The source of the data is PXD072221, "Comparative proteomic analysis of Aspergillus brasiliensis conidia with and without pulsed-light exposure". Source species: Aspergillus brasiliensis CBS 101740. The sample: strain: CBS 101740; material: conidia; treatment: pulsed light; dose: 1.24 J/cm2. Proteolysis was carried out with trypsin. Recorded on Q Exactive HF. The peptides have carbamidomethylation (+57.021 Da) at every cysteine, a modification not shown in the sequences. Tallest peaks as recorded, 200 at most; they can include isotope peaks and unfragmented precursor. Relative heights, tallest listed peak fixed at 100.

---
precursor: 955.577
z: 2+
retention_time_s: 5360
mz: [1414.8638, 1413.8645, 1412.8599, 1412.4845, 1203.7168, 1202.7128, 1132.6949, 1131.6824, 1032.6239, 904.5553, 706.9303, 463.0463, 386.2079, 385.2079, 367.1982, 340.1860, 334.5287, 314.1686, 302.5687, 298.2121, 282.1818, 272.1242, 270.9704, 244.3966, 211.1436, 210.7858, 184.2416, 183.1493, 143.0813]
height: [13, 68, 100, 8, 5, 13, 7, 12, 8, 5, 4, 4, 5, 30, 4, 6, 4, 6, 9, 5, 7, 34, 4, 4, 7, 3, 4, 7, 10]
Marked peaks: 904.5553: y7, 1032.6239: y8, 1131.6824: y9, 1202.7128: y10, 1412.8599: y12, 706.9303: y12²⁺, 143.0813: b2, 272.1242: b3, 385.2079: b4, 367.1982: b4-H2O, 183.1493: LP-CO internal, 211.1436: LP internal, 282.1818: PIA internal, 314.1686: AEL internal, 386.2079: b4+i, 1132.6949: y9+i, 1203.7168: y10+i, 1413.8645: y12+i, 1414.8638: y12+2i
Putative peptide: AAELLPIAVQQLYVLLR (prob. 99%)
Calculated mass: 1909.1401 Da; Matched intensity: 87%; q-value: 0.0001; Source protein: Signal recognition particle subunit SRP72 (ASPBRDRAFT_594660, A0A1L9UGV9); Organism: Aspergillus brasiliensis; Precursor neutral mass: 1909.139 Da; Order not shown by the fragments: P6-I7, Q11-R17